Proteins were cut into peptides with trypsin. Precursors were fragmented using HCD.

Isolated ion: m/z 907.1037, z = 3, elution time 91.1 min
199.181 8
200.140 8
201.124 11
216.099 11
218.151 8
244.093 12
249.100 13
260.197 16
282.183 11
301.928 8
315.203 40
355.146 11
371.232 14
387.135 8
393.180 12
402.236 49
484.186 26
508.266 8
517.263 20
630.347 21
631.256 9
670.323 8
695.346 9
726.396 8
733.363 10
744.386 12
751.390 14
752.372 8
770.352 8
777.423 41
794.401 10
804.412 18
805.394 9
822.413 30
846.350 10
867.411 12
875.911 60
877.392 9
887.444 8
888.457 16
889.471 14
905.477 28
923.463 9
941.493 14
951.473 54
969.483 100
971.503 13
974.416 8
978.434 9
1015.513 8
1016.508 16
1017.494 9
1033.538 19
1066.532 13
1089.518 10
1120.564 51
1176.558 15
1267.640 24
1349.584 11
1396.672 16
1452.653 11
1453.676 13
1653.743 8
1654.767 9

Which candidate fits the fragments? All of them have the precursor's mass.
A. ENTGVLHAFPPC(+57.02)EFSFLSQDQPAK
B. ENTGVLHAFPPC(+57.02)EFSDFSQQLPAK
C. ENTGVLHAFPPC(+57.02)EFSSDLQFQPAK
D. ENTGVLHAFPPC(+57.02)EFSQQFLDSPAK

D, that is, ENTGVLHAFPPC(+57.02)EFSQQFLDSPAK.

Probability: 99%
Marked peaks: 200.140 -> y2-H2O, 201.124 -> y2-NH3, 216.099 -> a2, 218.151 -> y2, 244.093 -> b2, 315.203 -> y3, 355.146 -> internal PPC(+57.02), 371.232 -> internal TGVL, 387.135 -> internal PC(+57.02)E, 402.236 -> y4, 484.186 -> internal PPC(+57.02)E, 508.266 -> y9-H2O^2+, 517.263 -> y5, 630.347 -> y6, 631.256 -> internal PPC(+57.02)EF, 733.363 -> b7-H2O, 770.352 -> y13-NH3^2+, 777.423 -> y7, 805.394 -> b8-NH3, 822.413 -> b8, 875.911 -> y15^2+, 888.457 -> y8-NH3, 905.477 -> y8, 941.493 -> a9, 951.473 -> b9-H2O, 969.483 -> b9, 1015.513 -> y9-H2O, 1016.508 -> y9-NH3, 1033.538 -> y9, 1066.532 -> b10, 1120.564 -> y10, 1267.640 -> y11, 1396.672 -> y12, 1452.653 -> b13, 1653.743 -> y14